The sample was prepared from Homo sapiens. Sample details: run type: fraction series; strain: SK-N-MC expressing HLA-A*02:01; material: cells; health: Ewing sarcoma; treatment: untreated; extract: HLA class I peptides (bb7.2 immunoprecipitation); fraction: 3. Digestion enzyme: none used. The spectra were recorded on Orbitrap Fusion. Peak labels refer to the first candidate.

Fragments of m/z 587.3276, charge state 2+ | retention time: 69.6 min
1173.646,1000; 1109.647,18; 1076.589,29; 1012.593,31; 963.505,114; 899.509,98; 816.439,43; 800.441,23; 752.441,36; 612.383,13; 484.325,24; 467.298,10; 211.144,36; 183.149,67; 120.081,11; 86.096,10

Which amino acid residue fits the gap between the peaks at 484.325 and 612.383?
The gap amounts to 128.058; the matching residue is glutamine (Q) at residue mass 128.059.

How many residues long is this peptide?
10 residues.

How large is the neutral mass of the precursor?
1172.641 Da, the result of (m/z minus 1.00728) times 2.

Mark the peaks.
484.33 = y4 | 612.38 = y5 +Q | 816.44 = y7 +GM[+15.9949] | 963.51 = y8 +F | 1076.59 = y9 +L | 211.14 = b2 +PL | 467.30 = y4-NH3 | 752.44 = y7-CH4SO | 899.51 = y8-CH4SO | 1012.59 = y9-CH4SO | 183.15 = a2 | 1173.65 = parent | 86.10 = imm(L/I) | 120.08 = imm(F)

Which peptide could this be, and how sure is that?
PLFGM[+15.9949]QPIRV
Estimated confidence: 0.99

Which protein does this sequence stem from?
Asparagine synthetase [glutamine-hydrolyzing] (ASNS, P08243), residues 55 to 64.

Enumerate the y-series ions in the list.
y4, y5, y7, y8 and y9.